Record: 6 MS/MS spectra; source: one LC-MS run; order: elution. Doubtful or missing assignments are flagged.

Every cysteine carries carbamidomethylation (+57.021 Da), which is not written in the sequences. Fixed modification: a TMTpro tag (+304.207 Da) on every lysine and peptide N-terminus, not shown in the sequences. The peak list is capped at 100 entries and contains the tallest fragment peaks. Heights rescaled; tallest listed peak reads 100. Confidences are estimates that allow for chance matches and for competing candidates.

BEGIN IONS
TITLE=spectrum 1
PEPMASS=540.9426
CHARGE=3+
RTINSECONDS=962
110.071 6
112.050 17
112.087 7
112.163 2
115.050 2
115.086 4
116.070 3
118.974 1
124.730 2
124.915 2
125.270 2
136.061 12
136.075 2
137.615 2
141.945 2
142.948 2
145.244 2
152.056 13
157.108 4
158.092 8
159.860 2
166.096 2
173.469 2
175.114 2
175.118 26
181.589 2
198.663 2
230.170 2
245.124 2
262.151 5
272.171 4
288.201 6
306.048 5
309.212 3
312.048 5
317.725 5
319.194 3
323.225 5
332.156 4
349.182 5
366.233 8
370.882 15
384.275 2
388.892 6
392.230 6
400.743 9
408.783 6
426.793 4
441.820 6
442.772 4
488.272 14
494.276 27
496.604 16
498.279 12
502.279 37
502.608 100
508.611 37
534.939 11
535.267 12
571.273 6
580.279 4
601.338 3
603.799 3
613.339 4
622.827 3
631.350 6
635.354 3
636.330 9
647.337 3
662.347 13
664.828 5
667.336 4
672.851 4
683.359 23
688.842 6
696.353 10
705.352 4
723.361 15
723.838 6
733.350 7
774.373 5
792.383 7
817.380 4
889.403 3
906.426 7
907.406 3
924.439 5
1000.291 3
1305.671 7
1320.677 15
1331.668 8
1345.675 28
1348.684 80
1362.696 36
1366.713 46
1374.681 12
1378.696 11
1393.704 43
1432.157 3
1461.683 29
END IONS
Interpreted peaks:
y1: 175.118
y2: 262.151
y3: 349.182
y6: 636.330
y7: 723.361
b2²⁺: 309.212
b3²⁺: 366.233
b7²⁺: 580.279
y1-H2O: 157.108
y1-NH3: 158.092
y2-NH3: 245.124
y3-NH3: 332.156
y7-H2O: 705.352
y8-H3PO4: 792.383
y9-H3PO4: 906.426
b4-H3PO4²⁺: 400.743
b7-H2O²⁺: 571.273
b9-H3PO4²⁺: 631.350
precursor-H2O³⁺: 534.939
precursor-NH3³⁺: 535.267
R-NH3 immonium: 112.087
Proposed sequence: RRNS(+79.97)SSSLSSR (very likely)
Mass error: -0.3 ppm; Intensity explained: 16%

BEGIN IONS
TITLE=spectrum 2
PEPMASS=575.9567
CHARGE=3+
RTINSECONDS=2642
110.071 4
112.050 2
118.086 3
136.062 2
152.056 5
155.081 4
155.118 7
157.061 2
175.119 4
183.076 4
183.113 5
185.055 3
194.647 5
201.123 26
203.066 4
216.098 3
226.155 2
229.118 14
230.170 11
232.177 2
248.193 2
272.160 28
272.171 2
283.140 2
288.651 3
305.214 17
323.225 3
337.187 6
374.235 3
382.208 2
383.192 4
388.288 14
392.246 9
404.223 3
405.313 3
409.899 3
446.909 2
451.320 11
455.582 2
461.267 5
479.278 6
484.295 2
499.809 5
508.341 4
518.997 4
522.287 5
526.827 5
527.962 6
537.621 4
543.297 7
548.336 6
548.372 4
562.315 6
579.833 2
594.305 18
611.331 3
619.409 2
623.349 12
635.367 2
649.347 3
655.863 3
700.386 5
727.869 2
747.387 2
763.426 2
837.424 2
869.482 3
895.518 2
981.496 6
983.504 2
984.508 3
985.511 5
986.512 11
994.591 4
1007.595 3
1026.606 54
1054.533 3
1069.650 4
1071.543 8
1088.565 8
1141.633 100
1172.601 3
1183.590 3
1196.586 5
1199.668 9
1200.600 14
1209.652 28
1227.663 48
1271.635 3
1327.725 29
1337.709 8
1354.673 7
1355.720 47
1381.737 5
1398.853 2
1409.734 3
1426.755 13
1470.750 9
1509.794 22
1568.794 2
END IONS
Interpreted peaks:
y1: 118.086
b1: 392.246
b2: 479.278
b3: 594.305
b4: 1026.606
b5: 1141.633
y2-H3PO4: 201.123
y3-H3PO4: 272.160
b2-H2O: 461.267
b5-H2O²⁺: 562.315
precursor-H3PO4³⁺: 543.297
internal SDK: 635.367
internal KDSQ: 763.426
intact tag: 305.214
Proposed sequence: SSDKDSQAT(+79.97)V (very likely)
Mass error: +0.2 ppm; Intensity explained: 34%

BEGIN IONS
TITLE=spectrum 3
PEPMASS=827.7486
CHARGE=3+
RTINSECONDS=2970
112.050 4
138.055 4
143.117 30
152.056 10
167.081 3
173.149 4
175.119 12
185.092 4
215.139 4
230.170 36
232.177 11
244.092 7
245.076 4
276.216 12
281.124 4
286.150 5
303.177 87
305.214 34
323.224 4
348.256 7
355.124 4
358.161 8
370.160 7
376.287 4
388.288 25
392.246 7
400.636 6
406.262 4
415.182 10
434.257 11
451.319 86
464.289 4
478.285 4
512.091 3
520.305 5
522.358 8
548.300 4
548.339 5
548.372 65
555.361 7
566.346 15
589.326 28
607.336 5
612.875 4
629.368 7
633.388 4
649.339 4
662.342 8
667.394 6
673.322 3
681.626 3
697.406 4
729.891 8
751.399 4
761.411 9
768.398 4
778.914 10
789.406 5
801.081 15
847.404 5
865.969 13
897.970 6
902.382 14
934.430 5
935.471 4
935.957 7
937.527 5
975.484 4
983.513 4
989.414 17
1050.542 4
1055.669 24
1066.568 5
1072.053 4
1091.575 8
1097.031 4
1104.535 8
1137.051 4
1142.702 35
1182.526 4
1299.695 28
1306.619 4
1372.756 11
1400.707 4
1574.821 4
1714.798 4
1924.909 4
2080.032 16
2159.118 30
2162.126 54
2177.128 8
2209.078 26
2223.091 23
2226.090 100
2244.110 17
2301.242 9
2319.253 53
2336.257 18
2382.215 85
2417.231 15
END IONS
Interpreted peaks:
y1: 451.319
y2: 566.346
y3: 667.394
y6: 937.527
y7: 1066.568
y14²⁺: 897.970
b1: 392.246
b2: 520.305
y2-H2O: 548.339
y14-CH4SO²⁺: 865.969
b3-H3PO4: 589.326
b6-H3PO4²⁺: 478.285
intact tag: 305.214
Proposed sequence: SQS(+79.97)PLRGGM(+15.99)TEAAQTDK (very likely)
Mass error: +0.5 ppm; Intensity explained: 16%

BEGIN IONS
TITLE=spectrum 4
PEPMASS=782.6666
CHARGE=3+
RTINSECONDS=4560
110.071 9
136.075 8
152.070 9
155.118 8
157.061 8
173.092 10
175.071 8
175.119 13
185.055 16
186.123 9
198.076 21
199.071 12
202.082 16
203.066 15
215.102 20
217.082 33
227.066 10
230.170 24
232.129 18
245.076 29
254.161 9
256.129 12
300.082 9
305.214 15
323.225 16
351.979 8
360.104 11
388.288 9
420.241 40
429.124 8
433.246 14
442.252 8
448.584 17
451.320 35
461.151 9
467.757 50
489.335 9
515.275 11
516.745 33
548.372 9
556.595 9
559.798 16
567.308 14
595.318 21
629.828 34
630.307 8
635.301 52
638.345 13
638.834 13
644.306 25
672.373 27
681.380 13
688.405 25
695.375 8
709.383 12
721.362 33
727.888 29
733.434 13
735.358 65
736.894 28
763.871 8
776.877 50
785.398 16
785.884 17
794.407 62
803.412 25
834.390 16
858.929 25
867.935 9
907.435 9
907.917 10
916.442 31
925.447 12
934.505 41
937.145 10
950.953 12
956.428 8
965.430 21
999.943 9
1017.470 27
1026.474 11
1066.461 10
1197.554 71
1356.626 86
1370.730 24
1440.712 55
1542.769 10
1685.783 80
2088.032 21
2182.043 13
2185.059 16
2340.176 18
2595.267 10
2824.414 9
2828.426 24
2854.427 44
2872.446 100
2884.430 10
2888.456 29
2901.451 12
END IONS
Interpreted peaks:
y2: 232.129
b1: 420.241
b2: 567.308
b3: 638.345
b4: 709.383
b5²⁺: 433.246
b6²⁺: 516.745
b9²⁺: 644.306
y2-NH3: 215.102
b6-H3PO4: 934.505
b6-H3PO4²⁺: 467.757
b8-H3PO4²⁺: 559.798
b9-H3PO4²⁺: 595.318
b9-H2O²⁺: 635.301
b10-H3PO4: 1356.626
b11-H3PO4²⁺: 735.358
b12-H3PO4²⁺: 785.884
b13-H3PO4: 1685.783
b14-H3PO4²⁺: 907.917
b15-H3PO4²⁺: 965.430
internal PSA: 256.129
internal DED: 360.104
internal TDED: 461.151
intact tag: 305.214
Proposed sequence: DFAARS(+79.97)PSAS(+79.97)ITDEDSNV (toss-up); alternatively DFAARS(+79.97)PSASIT(+79.97)DEDSNV (toss-up); alternatively DFAARS(+79.97)PSASITDEDS(+79.97)NV (long shot)
Positional isomers that this scan does not fully resolve.

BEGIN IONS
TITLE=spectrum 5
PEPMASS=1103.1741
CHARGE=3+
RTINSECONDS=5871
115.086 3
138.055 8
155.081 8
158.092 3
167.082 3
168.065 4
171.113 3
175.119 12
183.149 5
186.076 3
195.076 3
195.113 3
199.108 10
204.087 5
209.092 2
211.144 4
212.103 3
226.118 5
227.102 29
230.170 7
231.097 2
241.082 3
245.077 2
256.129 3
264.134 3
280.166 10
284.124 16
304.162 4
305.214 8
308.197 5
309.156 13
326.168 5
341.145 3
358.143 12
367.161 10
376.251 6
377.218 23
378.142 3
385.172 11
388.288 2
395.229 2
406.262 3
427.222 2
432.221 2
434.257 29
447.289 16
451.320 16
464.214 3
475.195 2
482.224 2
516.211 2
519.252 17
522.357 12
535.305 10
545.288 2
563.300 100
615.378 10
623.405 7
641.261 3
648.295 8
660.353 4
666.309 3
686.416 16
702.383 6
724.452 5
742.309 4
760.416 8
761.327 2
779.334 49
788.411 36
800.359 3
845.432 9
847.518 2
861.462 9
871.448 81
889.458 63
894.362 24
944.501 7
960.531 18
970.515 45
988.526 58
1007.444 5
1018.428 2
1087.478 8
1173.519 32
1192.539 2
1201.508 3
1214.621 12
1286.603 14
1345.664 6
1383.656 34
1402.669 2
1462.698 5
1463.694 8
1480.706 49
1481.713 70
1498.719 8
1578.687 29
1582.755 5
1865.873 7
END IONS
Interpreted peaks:
y1: 175.119
y2: 304.162
y3: 432.221
y4: 519.252
y5: 648.295
y6: 779.334
y7: 894.362
y8: 1007.444
y13: 1578.687
b1: 434.257
b2: 563.300
b3: 660.353
b4: 788.411
b5: 889.458
b6: 988.526
b8: 1214.621
b9: 1345.664
y1-NH3: 158.092
y6-H2O: 761.327
y9-NH3: 1087.478
y10-H3PO4: 1173.519
y11-H3PO4: 1286.603
y12-H3PO4: 1383.656
y13-H3PO4: 1480.706
y21-NH3²⁺: 1201.508
b2-H2O: 545.288
b5-H2O: 871.448
b6-H2O: 970.515
a1: 406.262
a2: 535.305
a4: 760.416
a5: 861.462
a6: 960.531
internal PG: 155.081
internal TP-CO: 171.113
internal PL-CO: 183.149
internal PP: 195.113
internal TP: 199.108
internal EP-H2O: 209.092
internal PL: 211.144
internal PQ: 226.118
internal EP: 227.102
internal ET: 231.097
internal PGE: 284.124
internal PPL: 308.197
internal VPE: 326.168
internal PEM: 358.143
internal PLS(+79.97): 378.142
internal PGET: 385.172
internal TVPE: 427.222
internal PPLS(+79.97): 475.195
internal PGETP: 482.224
internal PEMPGE: 641.261
intact tag: 305.214
y13-H3PO4+i: 1481.713
Proposed sequence: EEPQTVPEMPGETPPLS(+79.97)PIDMESQER (near certain)
Mass error: +0.2 ppm; Intensity explained: 78%

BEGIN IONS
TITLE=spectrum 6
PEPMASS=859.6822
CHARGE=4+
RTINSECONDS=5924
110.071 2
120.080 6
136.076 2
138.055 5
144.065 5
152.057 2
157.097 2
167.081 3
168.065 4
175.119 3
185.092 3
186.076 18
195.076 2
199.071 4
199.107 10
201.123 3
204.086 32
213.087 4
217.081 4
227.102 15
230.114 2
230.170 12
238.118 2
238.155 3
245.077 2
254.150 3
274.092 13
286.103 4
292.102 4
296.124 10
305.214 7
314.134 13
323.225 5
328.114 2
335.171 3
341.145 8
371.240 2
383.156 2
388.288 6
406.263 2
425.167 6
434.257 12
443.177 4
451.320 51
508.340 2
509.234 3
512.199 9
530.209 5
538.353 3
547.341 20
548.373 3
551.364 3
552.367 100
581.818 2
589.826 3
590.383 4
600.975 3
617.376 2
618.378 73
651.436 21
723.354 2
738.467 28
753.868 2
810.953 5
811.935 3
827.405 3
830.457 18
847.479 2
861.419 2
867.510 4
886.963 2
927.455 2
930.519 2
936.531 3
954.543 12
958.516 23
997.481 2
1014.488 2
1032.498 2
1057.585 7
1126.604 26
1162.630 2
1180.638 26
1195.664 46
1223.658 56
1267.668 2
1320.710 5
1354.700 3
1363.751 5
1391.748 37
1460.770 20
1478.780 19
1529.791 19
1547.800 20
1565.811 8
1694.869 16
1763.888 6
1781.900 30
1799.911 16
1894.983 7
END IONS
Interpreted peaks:
y1: 451.320
y2: 552.367
y3: 651.436
y4: 738.467
y5: 867.510
y6: 954.543
y8: 1180.638
y9: 1267.668
y10: 1354.700
y14²⁺: 886.963
b1: 434.257
b2: 547.341
b3: 618.378
b5: 830.457
b6: 958.516
b7: 1057.585
y6-H2O: 936.531
y8-H2O: 1162.630
y8-H2O²⁺: 581.818
b8-H3PO4: 1126.604
b9-H3PO4: 1223.658
b10-H3PO4: 1320.710
b11-H3PO4: 1391.748
b12-H3PO4: 1478.780
b13-H3PO4: 1565.811
b15-H3PO4: 1799.911
a1: 406.263
a3: 590.383
a6: 930.519
internal SP-CO: 157.097
internal SP-H2O: 167.081
internal SP: 185.092
internal ES-H2O: 199.071
internal PE-CO: 199.107
internal SL: 201.123
internal PD: 213.087
internal ES: 217.081
internal PE: 227.102
internal SPE-H2O: 296.124
internal SPE: 314.134
internal PDQ: 341.145
internal PESE: 443.177
internal PESES: 530.209
F immonium: 120.080
intact tag: 305.214
Proposed sequence: ELAPDQVS(+79.97)PPASSFSLASSPESESVTK (near certain)
Mass error: +0.2 ppm; Intensity explained: 65%

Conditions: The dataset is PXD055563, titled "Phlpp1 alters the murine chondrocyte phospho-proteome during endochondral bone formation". This one is from Mus musculus. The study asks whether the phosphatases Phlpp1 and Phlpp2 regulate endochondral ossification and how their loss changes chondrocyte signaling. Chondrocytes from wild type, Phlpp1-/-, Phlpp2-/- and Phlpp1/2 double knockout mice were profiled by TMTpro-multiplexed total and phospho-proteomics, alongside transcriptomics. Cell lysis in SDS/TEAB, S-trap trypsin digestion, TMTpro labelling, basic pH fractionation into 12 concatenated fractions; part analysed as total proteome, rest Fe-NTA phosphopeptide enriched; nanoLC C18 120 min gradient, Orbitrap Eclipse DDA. Sample details: material: chondrocytes; extract: phosphopeptide enriched (Fe-NTA); fraction: 04. Protein cleavage by trypsin.